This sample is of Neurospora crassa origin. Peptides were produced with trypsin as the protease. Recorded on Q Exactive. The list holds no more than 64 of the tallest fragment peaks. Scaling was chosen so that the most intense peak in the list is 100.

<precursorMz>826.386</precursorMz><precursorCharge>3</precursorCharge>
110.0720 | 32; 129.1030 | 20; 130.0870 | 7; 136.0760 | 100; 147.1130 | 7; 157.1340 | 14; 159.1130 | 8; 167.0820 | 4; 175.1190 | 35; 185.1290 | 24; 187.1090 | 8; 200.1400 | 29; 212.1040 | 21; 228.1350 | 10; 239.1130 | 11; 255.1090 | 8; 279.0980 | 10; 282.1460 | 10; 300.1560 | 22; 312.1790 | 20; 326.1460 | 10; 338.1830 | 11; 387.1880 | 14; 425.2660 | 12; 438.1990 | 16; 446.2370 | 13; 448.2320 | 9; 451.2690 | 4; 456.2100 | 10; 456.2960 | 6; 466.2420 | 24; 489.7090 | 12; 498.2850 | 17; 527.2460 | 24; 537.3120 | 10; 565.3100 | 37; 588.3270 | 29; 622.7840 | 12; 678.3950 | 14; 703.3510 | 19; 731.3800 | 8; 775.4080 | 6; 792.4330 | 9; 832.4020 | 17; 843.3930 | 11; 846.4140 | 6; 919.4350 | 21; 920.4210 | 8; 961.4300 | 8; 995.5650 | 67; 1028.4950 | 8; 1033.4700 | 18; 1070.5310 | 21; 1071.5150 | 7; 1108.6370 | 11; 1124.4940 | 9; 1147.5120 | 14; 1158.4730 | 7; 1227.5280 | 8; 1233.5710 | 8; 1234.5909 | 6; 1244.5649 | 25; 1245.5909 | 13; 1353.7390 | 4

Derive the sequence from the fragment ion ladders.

A neutral mass of 2476.136 Da follows from the precursor at m/z 826.386 with charge 3+.

Starting from water plus a proton (19.018), the y series reads from the C-terminus:
y1 175.1190: +156.1012 = R
y2 312.1790: +137.0600 = H
y3 425.2660: +113.0870 = L/I
y4 588.3270: +163.0610 = Y
y5 703.3510: +115.0240 = D
y6 832.4020: +129.0510 = E
y7 919.4350: +87.0330 = S
y8 1033.4700: +114.0350 = N
y9 1147.5120: +114.0420 = N
y10 1244.5649: +97.0529 = P
Subtracting the last y ion from MH+: 1232.58 = an unread stretch

b ladder (N-terminus first), start = proton (1.007):
b2 228.1350: +227.1277 = possibly A + R, or L/I + N, or Q + V (order not shown)
b4 466.2420: +238.1070 = possibly H + T (order not shown)
b5 565.3100: +99.0680 = V
b6 678.3950: +113.0850 = L/I
b7 792.4330: +114.0380 = N
b9 1070.5310: +278.0980 = possibly D + Y, or F + M (order not shown)

The complement of y 1244.5649 lies 163.05 from b 1070.5310: Y

Combined: [227.1277 Da][238.1070 Da]VLN[278.0980 Da]YPNNSEDYLHR. These steps give only the mass of each gap. Leu and Ile weigh the same, so both are written L.

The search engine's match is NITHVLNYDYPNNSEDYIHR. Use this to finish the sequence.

NI accounts for the 227.1277 gap (calc. 227.127).
TH accounts for the 238.1070 gap (calc. 238.107).
YD accounts for the 278.0980 gap (calc. 278.090).
The whole peptide comes to 2476.141 Da, against 2476.136 measured.

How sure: firm, 99%
Peak labels:
110.0720  imm. H
136.0760  imm. Y
175.1190  y1
200.1400  a2
212.1040  int. PN
228.1350  b2
239.1130  int. TH
279.0980  int. YD
312.1790  y2
326.1460  int. PNN
338.1830  int. THV
425.2660  y3
448.2320  b4-H2O
451.2690  int. ITHV
466.2420  b4
527.2460  b9-NH3^2
537.3120  a5
565.3100  b5
588.3270  y4
622.7840  y10^2
678.3950  b6
703.3510  y5
775.4080  b7-NH3
792.4330  b7
832.4020  y6
919.4350  y7
1033.4700  y8
1070.5310  b9
1147.5120  y9
1227.5280  y10-NH3
1244.5649  y10